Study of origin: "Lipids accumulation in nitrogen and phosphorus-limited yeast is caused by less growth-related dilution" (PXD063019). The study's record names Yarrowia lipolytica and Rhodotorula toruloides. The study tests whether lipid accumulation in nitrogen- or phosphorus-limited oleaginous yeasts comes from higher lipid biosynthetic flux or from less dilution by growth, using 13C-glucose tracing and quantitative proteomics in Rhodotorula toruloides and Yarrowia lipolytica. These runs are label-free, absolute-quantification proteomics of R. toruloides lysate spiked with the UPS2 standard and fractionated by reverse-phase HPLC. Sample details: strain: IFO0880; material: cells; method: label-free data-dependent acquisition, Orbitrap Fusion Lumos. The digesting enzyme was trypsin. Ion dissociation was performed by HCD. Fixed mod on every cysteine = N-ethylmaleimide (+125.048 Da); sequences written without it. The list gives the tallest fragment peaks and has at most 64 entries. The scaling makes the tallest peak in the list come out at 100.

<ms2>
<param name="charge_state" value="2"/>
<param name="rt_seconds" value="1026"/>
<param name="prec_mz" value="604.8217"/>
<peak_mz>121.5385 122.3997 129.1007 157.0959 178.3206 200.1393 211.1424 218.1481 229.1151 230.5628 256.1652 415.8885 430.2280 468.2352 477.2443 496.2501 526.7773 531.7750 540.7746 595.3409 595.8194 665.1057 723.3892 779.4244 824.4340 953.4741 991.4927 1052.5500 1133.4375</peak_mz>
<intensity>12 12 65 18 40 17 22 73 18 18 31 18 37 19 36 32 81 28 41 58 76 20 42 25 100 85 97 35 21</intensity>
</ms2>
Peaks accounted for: y2 (218.1481), y4 (430.2280), y6 (723.3892), y7 (824.4340), y8 (953.4741), y8(2+) (477.2443), y9 (1052.5500), y9(2+) (526.7773), b2 (157.0959), b3 (256.1652), b7 (779.4244), b9 (991.4927), b9(2+) (496.2501), b10(2+) (531.7750), y2-H2O (200.1393), y8-H2O(2+) (468.2352), a2 (129.1007), precursor-H2O(2+) (595.8194)
Call: GVVETHRPDAK
Probability: 0.99
Alternatives: none found
Mods: none | Calculated mass: 1207.6309 Da | Mass error: -1.7 ppm | Backbone bonds with an ion: 7 of 10 | Neutral mass: 1207.629 Da